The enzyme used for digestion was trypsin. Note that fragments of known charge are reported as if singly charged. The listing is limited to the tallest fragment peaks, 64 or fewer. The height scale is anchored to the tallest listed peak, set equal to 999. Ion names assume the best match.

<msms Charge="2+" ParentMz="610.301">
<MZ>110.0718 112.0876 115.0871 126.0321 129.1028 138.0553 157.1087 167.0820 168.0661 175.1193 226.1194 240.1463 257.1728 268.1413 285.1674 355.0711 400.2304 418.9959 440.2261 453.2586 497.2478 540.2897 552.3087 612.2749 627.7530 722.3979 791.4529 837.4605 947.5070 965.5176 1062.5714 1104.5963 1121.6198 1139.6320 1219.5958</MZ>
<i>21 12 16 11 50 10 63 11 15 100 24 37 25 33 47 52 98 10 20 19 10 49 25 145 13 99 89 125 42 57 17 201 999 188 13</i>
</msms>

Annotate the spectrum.
y1 +R 175.12, y3 +PQ 400.23, b2 +RQ 285.17, b4 +PA 453.26, b5 +S 540.29, y1-H2O 157.11, y8-H3PO4 837.46, y9-H3PO4 965.52, b2-NH3 268.14, b7-H3PO4 722.40, b9-H3PO4 947.51, a2 257.17, precursor 1219.60, imm R-NH3 112.09

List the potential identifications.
{"RQPASIS[Phospho]PQR": 0.95}